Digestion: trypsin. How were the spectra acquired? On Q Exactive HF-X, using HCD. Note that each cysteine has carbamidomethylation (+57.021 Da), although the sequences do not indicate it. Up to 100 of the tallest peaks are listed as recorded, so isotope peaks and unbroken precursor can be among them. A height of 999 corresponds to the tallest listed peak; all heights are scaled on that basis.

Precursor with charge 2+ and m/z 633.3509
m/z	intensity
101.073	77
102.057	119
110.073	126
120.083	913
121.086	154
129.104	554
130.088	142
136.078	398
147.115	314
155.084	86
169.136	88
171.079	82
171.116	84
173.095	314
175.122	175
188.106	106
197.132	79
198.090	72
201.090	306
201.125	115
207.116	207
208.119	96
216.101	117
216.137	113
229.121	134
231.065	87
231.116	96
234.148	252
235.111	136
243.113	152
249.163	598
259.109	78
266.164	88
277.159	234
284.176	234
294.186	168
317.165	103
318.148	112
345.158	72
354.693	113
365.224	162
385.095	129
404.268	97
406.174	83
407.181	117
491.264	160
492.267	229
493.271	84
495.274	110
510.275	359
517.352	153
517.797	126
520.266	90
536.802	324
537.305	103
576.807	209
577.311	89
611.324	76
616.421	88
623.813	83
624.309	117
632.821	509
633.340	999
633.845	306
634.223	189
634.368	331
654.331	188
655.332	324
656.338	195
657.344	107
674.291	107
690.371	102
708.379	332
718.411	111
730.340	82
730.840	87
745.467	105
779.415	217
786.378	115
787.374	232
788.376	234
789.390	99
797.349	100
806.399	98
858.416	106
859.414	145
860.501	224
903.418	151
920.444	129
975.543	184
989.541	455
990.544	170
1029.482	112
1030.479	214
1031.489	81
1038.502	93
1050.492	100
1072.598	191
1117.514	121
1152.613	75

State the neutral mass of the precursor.
1264.687 Da, i.e. (m/z − 1.00728) × 2.

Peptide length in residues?
10 residues long.

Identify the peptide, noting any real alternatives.
  LYEDEVITKR - very strong, 99%

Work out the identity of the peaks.
175.122 is y1; 404.268 is y3; 517.352 is y4; 616.421 is y5; 745.467 is y6; 860.501 is y7; 989.541 is y8; 495.274 is y8++; 1152.613 is y9; 576.807 is y9++; 277.159 is b2; 249.163 is a2; 102.057 is imm(E); 136.078 is imm(Y); 577.311 is y9++ M+1; 990.544 is y8 M+1

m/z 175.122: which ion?
The peak at m/z 175.122 is assigned to y1, which represents the last residue (R), charge 1+.